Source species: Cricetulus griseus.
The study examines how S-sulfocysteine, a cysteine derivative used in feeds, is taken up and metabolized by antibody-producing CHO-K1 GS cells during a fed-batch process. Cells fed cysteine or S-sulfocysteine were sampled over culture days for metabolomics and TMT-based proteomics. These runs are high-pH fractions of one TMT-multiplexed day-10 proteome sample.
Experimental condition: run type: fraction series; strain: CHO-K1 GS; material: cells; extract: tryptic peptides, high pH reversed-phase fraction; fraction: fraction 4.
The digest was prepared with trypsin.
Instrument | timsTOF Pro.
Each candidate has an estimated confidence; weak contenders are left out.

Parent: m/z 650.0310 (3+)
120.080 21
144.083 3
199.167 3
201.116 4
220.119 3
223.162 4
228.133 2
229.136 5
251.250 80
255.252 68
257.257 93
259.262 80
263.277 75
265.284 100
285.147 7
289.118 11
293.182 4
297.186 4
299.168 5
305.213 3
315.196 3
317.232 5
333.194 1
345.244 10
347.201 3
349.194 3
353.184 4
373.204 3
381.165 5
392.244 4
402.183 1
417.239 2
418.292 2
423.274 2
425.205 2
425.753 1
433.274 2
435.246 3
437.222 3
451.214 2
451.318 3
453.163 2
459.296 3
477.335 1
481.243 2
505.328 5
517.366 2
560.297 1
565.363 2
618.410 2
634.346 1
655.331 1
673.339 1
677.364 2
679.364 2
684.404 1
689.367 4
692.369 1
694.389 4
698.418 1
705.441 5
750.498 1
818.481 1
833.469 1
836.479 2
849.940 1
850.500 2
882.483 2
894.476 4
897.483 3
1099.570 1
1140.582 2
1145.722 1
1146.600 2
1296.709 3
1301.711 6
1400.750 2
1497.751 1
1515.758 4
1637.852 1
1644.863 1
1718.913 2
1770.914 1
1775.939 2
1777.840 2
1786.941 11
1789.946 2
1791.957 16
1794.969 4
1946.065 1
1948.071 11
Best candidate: (+304.21)-SIISMFDRENK(+304.21), 90%
PTMs: a TMTpro tag on the N-terminus and a TMTpro tag on K11
Chemical formula: C73[13C]14H144N18[15N]4O25S
Explained intensity: 9%
Bond coverage: 8 of 10
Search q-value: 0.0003
What each peak is: 120.080: immonium F, 305.213: intact tag, 392.244: b1, 417.239: y4-NH3^2+, 425.753: y4^2+, 451.318: y1, 477.335: a2, 505.328: b2, 565.363: y2, 618.410: b3, 677.364: y3-NH3, 692.369: b9^2+, 705.441: b4, 818.481: b5-H2O, 833.469: y4-NH3, 836.479: b5, 850.500: y4, 1497.751: b10, 1948.071: parent